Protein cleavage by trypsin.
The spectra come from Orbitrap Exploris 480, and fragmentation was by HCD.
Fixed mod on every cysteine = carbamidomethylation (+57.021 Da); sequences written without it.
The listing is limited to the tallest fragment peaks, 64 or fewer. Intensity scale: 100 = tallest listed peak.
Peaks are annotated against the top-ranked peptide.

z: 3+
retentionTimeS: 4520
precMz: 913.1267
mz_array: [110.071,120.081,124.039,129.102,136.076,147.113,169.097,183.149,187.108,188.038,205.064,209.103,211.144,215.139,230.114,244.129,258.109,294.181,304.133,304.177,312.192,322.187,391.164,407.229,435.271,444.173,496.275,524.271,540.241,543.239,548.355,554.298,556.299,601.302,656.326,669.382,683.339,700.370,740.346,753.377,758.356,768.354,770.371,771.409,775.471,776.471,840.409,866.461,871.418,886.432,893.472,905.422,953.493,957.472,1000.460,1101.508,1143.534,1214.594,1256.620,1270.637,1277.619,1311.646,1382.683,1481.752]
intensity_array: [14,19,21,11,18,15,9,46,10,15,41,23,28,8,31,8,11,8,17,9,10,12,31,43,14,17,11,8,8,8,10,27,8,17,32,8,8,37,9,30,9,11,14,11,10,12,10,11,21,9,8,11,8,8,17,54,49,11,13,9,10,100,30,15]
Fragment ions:
147.113 → y1
407.229 → y3
554.298 → y4
683.339 → y5
770.371 → y6
871.418 → y7
1000.460 → y8
1101.508 → y9
1214.594 → y10
1311.646 → y11
656.326 → y11^2
1382.683 → y12
1481.752 → y13
205.064 → b2
304.133 → b3
391.164 → b4
601.302 → b6
700.370 → b7
771.409 → b8
886.432 → b9
957.472 → b10
1143.534 → b12
1256.620 → b13
129.102 → y1-18
893.472 → b10-64
169.097 → internal-AP
183.149 → internal-PL-28
187.108 → internal-VS
211.144 → internal-PL
215.139 → internal-IT
258.109 → internal-ADA
294.181 → internal-PIT-18
312.192 → internal-PIT
496.275 → internal-PLVAD
120.081 → imm. F
136.076 → imm. Y
Matches: {"GM[Oxidation]VSPLVADAADIVAPITETSEFPYK": "high"}
Elemental formula: C123H193N27O41S
Precursor error: +0.5 ppm
Explained intensity: 70%
From protein: Reductive dehalogenase (GQ588_12210, A0A857DLM6)
Location: 30-55
Observed mass: 2736.358 Da
Residues whose order the peaks leave open: G1-M2, P5-L6, A11-D12, P24-Y25
Probably co-isolated: HAILIIDMLNDFANPK (2+), giving b2 209.103, b3 322.187, b4 435.271, b5 548.355, b7 776.471, y11 1277.619